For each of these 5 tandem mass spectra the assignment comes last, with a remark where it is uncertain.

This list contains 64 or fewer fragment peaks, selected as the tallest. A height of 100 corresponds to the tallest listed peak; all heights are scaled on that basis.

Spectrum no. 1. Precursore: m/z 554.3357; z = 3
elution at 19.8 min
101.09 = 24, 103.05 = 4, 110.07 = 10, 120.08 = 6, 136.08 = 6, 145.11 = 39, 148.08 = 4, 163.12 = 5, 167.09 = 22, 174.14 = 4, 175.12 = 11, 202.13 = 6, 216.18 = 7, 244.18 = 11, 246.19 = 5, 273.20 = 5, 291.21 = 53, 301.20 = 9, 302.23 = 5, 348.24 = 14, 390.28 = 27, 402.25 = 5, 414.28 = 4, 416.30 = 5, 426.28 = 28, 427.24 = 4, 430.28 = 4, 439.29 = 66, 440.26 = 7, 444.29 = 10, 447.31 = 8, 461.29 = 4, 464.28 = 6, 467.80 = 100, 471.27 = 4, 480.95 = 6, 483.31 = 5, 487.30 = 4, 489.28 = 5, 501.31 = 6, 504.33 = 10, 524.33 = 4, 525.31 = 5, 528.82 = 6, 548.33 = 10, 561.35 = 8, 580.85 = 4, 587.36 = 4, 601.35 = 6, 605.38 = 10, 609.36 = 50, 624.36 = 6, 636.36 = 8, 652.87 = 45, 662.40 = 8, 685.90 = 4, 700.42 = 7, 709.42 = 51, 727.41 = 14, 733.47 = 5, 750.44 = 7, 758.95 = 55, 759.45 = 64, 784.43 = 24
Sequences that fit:
1. [iTRAQ4plex]-VLSPAD[Carbamidomethyl]K[iTRAQ4plex]TNVK[iTRAQ4plex]: likely, 75%
2. something unlisted: long shot, 25%
Peak labels:
101.09 = 24 = ?, 103.05 = 4 = ?, 110.07 = 10 = ?, 120.08 = 6 = ?, 136.08 = 6 = ?, 145.11 = 39 = cleaved tag, 148.08 = 4 = ?, 163.12 = 5 = ?, 167.09 = 22 = ?, 174.14 = 4 = ?, 175.12 = 11 = ?, 202.13 = 6 = ?, 216.18 = 7 = a1, 244.18 = 11 = b1, 246.19 = 5 = ?, 273.20 = 5 = y1-H2O, 291.21 = 53 = y1, 301.20 = 9 = ?, 302.23 = 5 = ?, 348.24 = 14 = ?, 390.28 = 27 = y2, 402.25 = 5 = ?, 414.28 = 4 = ?, 416.30 = 5 = a3, 426.28 = 28 = b3-H2O, 427.24 = 4 = ?, 430.28 = 4 = y5-H2O++, 439.29 = 66 = y5++, 440.26 = 7 = ?, 444.29 = 10 = b3, 447.31 = 8 = ?, 461.29 = 4 = ?, 464.28 = 6 = ?, 467.80 = 100 = ?, 471.27 = 4 = ?, 480.95 = 6 = ?, 483.31 = 5 = ?, 487.30 = 4 = y3-NH3, 489.28 = 5 = ?, 501.31 = 6 = ?, 504.33 = 10 = y3, 524.33 = 4 = ?, 525.31 = 5 = y6++, 528.82 = 6 = b7++, 548.33 = 10 = prec-H2O+++, 561.35 = 8 = ?, 580.85 = 4 = ?, 587.36 = 4 = y4-H2O, 601.35 = 6 = ?, 605.38 = 10 = y4, 609.36 = 50 = y8++, 624.36 = 6 = ?, 636.36 = 8 = b9++, 652.87 = 45 = y9++, 662.40 = 8 = ?, 685.90 = 4 = b10++, 700.42 = 7 = ?, 709.42 = 51 = y10++, 727.41 = 14 = ?, 733.47 = 5 = ?, 750.44 = 7 = ?, 758.95 = 55 = ?, 759.45 = 64 = ?, 784.43 = 24 = b6

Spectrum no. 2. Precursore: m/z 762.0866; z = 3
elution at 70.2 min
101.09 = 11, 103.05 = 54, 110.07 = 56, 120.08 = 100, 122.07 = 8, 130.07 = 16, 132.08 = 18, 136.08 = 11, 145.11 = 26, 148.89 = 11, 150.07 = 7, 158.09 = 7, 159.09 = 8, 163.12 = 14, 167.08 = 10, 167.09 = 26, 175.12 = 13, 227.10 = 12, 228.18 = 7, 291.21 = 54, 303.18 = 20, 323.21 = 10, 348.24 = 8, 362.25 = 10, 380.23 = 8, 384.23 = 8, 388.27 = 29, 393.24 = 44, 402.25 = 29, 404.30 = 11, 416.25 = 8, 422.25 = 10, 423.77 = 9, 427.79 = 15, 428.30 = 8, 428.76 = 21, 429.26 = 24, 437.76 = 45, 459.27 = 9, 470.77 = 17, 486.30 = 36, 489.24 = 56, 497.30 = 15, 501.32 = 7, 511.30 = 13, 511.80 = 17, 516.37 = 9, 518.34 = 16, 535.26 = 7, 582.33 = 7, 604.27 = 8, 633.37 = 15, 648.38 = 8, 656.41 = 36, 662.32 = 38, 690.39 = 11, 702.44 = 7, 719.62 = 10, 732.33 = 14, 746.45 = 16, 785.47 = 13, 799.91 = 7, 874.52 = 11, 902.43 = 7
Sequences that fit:
1. [iTRAQ4plex]-K[iTRAQ4plex]VEGTAFVIFGIQDGEQR at M+2: near certain, 99%
Modifications: an iTRAQ 4-plex tag on the N-terminus and an iTRAQ 4-plex tag on K1 | Theoretical neutral mass: 2281.2310 Da | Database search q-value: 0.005 | From protein: Complement C3 (C3, P01024)
Peak labels:
101.09 = 11 = ?, 103.05 = 54 = ?, 110.07 = 56 = ?, 120.08 = 100 = Imm-F, 122.07 = 8 = ?, 130.07 = 16 = ?, 132.08 = 18 = ?, 136.08 = 11 = ?, 145.11 = 26 = cleaved tag, 148.89 = 11 = ?, 150.07 = 7 = ?, 158.09 = 7 = y1-NH3, 159.09 = 8 = ?, 163.12 = 14 = ?, 167.08 = 10 = ?, 167.09 = 26 = ?, 175.12 = 13 = y1, 227.10 = 12 = ?, 228.18 = 7 = ?, 291.21 = 54 = ?, 303.18 = 20 = y2, 323.21 = 10 = b3++, 348.24 = 8 = ?, 362.25 = 10 = ?, 380.23 = 8 = ?, 384.23 = 8 = ?, 388.27 = 29 = ?, 393.24 = 44 = b5-H2O++, 402.25 = 29 = b5++, 404.30 = 11 = ?, 416.25 = 8 = ?, 422.25 = 10 = ?, 423.77 = 9 = ?, 427.79 = 15 = ?, 428.30 = 8 = ?, 428.76 = 21 = b6-H2O++, 429.26 = 24 = b6-H2O++ iso1, 437.76 = 45 = b6++, 459.27 = 9 = ?, 470.77 = 17 = ?, 486.30 = 36 = ?, 489.24 = 56 = y4, 497.30 = 15 = ?, 501.32 = 7 = ?, 511.30 = 13 = b7++, 511.80 = 17 = b7++ iso1, 516.37 = 9 = b2, 518.34 = 16 = ?, 535.26 = 7 = ?, 582.33 = 7 = ?, 604.27 = 8 = y5, 633.37 = 15 = ?, 648.38 = 8 = ?, 656.41 = 36 = ?, 662.32 = 38 = ?, 690.39 = 11 = ?, 702.44 = 7 = b4, 719.62 = 10 = ?, 732.33 = 14 = y6, 746.45 = 16 = ?, 785.47 = 13 = b5-H2O, 799.91 = 7 = ?, 874.52 = 11 = b6, 902.43 = 7 = y8

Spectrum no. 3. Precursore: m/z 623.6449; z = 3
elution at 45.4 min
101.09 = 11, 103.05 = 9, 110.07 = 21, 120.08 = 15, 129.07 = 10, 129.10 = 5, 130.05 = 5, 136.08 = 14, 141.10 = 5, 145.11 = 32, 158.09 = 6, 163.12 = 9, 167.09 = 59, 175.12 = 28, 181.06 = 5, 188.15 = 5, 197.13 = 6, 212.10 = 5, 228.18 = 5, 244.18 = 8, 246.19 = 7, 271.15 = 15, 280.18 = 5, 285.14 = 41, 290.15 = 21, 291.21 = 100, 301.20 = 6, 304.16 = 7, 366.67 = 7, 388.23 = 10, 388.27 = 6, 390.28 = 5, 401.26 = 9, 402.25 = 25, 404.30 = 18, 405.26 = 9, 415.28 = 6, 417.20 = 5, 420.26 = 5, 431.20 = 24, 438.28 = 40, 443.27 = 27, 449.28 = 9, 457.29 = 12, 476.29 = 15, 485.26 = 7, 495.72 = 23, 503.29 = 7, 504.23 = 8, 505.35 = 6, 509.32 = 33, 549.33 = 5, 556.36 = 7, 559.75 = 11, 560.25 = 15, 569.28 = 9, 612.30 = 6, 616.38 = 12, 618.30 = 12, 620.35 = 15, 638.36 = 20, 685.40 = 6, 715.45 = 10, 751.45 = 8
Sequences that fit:
1. [iTRAQ4plex]-TEH[Carbamidomethyl]YEEQIEAFK[iTRAQ4plex]: toss-up, 60%
2. [iTRAQ4plex]-TE[Carbamidomethyl]HYEEQIEAFK[iTRAQ4plex]: long shot, 15%
3. something unlisted: long shot, 25%
Too few site-determining ions to place the modification firmly.
Peak labels under the best match:
101.09 = 11 = ?, 103.05 = 9 = ?, 110.07 = 21 = Imm-H, 120.08 = 15 = Imm-F, 129.07 = 10 = ?, 129.10 = 5 = ?, 130.05 = 5 = ?, 136.08 = 14 = Imm-Y, 141.10 = 5 = ?, 145.11 = 32 = cleaved tag, 158.09 = 6 = ?, 163.12 = 9 = ?, 167.09 = 59 = ?, 175.12 = 28 = ?, 181.06 = 5 = ?, 188.15 = 5 = ?, 197.13 = 6 = ?, 212.10 = 5 = ?, 228.18 = 5 = ?, 244.18 = 8 = ?, 246.19 = 7 = ?, 271.15 = 15 = ?, 280.18 = 5 = ?, 285.14 = 41 = b3++, 290.15 = 21 = ?, 291.21 = 100 = y1, 301.20 = 6 = ?, 304.16 = 7 = ?, 366.67 = 7 = b4++, 388.23 = 10 = ?, 388.27 = 6 = ?, 390.28 = 5 = ?, 401.26 = 9 = ?, 402.25 = 25 = ?, 404.30 = 18 = ?, 405.26 = 9 = ?, 415.28 = 6 = ?, 417.20 = 5 = ?, 420.26 = 5 = ?, 431.20 = 24 = b5++, 438.28 = 40 = y2, 443.27 = 27 = ?, 449.28 = 9 = ?, 457.29 = 12 = ?, 476.29 = 15 = ?, 485.26 = 7 = ?, 495.72 = 23 = b6++, 503.29 = 7 = ?, 504.23 = 8 = ?, 505.35 = 6 = ?, 509.32 = 33 = y3, 549.33 = 5 = ?, 556.36 = 7 = ?, 559.75 = 11 = b7++, 560.25 = 15 = ?, 569.28 = 9 = b3, 612.30 = 6 = ?, 616.38 = 12 = ?, 618.30 = 12 = ?, 620.35 = 15 = y4-H2O, 638.36 = 20 = y4, 685.40 = 6 = ?, 715.45 = 10 = ?, 751.45 = 8 = y5

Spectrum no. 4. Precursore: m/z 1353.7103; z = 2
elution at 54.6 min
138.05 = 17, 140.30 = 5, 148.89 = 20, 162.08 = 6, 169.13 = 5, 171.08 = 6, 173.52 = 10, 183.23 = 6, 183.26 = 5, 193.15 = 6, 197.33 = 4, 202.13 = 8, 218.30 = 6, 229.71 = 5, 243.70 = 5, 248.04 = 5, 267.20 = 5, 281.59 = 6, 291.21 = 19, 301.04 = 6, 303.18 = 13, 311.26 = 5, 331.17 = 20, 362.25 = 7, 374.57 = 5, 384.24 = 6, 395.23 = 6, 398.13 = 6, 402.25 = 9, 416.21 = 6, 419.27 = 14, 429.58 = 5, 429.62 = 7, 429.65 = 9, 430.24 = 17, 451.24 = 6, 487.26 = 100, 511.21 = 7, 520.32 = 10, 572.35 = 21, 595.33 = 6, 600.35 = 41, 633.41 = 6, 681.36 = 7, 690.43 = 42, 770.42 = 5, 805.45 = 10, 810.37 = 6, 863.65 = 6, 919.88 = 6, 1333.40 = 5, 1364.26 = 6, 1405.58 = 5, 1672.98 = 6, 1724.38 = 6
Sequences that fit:
1. [iTRAQ4plex]-GEVGLP[Oxidation]GLSGPVGPP[Oxidation]GNP[Oxidation]GANGLTGAK[iTRAQ4plex]: long shot, 30%
2. something unlisted: likely, 70%
Peak labels:
138.05 = 17 = ?, 140.30 = 5 = ?, 148.89 = 20 = ?, 162.08 = 6 = ?, 169.13 = 5 = ?, 171.08 = 6 = internal-P[Oxidation]G, 173.52 = 10 = ?, 183.23 = 6 = ?, 183.26 = 5 = ?, 193.15 = 6 = ?, 197.33 = 4 = ?, 202.13 = 8 = b1, 218.30 = 6 = ?, 229.71 = 5 = ?, 243.70 = 5 = ?, 248.04 = 5 = ?, 267.20 = 5 = ?, 281.59 = 6 = ?, 291.21 = 19 = y1, 301.04 = 6 = ?, 303.18 = 13 = a2, 311.26 = 5 = ?, 331.17 = 20 = b2, 362.25 = 7 = y2, 374.57 = 5 = ?, 384.24 = 6 = ?, 395.23 = 6 = ?, 398.13 = 6 = ?, 402.25 = 9 = a3, 416.21 = 6 = ?, 419.27 = 14 = y3, 429.58 = 5 = ?, 429.62 = 7 = ?, 429.65 = 9 = ?, 430.24 = 17 = b3, 451.24 = 6 = ?, 487.26 = 100 = b4, 511.21 = 7 = ?, 520.32 = 10 = y4, 572.35 = 21 = a5, 595.33 = 6 = ?, 600.35 = 41 = b5, 633.41 = 6 = y5, 681.36 = 7 = ?, 690.43 = 42 = y6, 770.42 = 5 = b7, 805.45 = 10 = ?, 810.37 = 6 = ?, 863.65 = 6 = ?, 919.88 = 6 = ?, 1333.40 = 5 = ?, 1364.26 = 6 = ?, 1405.58 = 5 = ?, 1672.98 = 6 = ?, 1724.38 = 6 = ?

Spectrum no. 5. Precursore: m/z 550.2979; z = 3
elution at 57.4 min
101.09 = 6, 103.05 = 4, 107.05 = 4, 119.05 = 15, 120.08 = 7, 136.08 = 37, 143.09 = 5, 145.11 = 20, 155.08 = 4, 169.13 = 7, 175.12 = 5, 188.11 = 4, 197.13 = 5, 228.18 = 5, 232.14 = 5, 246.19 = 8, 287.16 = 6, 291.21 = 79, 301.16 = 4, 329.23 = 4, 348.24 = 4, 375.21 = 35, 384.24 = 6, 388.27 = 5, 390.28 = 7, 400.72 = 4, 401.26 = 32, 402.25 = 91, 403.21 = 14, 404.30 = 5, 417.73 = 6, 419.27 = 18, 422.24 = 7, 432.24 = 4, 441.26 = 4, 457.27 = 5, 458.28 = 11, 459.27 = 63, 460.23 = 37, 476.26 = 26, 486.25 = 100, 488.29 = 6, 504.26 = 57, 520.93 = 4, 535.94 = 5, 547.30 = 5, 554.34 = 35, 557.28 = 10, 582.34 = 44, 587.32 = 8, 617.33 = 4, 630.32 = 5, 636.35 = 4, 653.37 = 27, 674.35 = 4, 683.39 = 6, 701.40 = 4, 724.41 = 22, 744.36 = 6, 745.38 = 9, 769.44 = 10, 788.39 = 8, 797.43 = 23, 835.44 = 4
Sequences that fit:
1. [iTRAQ4plex]-E[Dehydrated]FTPPVQAAYQK[iTRAQ4plex]: very likely, 90%
Modifications: an iTRAQ 4-plex tag on the N-terminus, dehydration on E1 and an iTRAQ 4-plex tag on K12 | Theoretical neutral mass: 1647.8864 Da | Mass error: -8.8 ppm | From protein: Hemoglobin subunit beta (HBB, P68871)
Peak labels:
101.09 = 6 = ?, 103.05 = 4 = ?, 107.05 = 4 = ?, 119.05 = 15 = ?, 120.08 = 7 = Imm-F, 136.08 = 37 = Imm-Y, 143.09 = 5 = ?, 145.11 = 20 = cleaved tag, 155.08 = 4 = ?, 169.13 = 7 = internal-PV-CO, 175.12 = 5 = ?, 188.11 = 4 = ?, 197.13 = 5 = internal-PV, 228.18 = 5 = ?, 232.14 = 5 = ?, 246.19 = 8 = ?, 287.16 = 6 = ?, 291.21 = 79 = y1, 301.16 = 4 = ?, 329.23 = 4 = ?, 348.24 = 4 = ?, 375.21 = 35 = a2, 384.24 = 6 = ?, 388.27 = 5 = ?, 390.28 = 7 = ?, 400.72 = 4 = ?, 401.26 = 32 = y2-H2O, 402.25 = 91 = y2-NH3, 403.21 = 14 = b2, 404.30 = 5 = ?, 417.73 = 6 = ?, 419.27 = 18 = y2, 422.24 = 7 = internal-PPVQ, 432.24 = 4 = ?, 441.26 = 4 = ?, 457.27 = 5 = ?, 458.28 = 11 = ?, 459.27 = 63 = ?, 460.23 = 37 = ?, 476.26 = 26 = a3, 486.25 = 100 = b3-H2O, 488.29 = 6 = ?, 504.26 = 57 = b3, 520.93 = 4 = ?, 535.94 = 5 = ?, 547.30 = 5 = ?, 554.34 = 35 = ?, 557.28 = 10 = ?, 582.34 = 44 = y3, 587.32 = 8 = ?, 617.33 = 4 = ?, 630.32 = 5 = internal-PVQAAY, 636.35 = 4 = y4-NH3, 653.37 = 27 = y4, 674.35 = 4 = ?, 683.39 = 6 = ?, 701.40 = 4 = ?, 724.41 = 22 = y5, 744.36 = 6 = ?, 745.38 = 9 = ?, 769.44 = 10 = a6, 788.39 = 8 = ?, 797.43 = 23 = b6, 835.44 = 4 = y6-NH3

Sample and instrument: The sample is from Homo sapiens. Experimental condition: material: brain vessel tissue; groups in itraq mix: control and three intracranial aneurysm subgroups (pooled). The digesting enzyme was trypsin. Fragmentation was carried out by HCD, with LTQ Orbitrap as the instrument.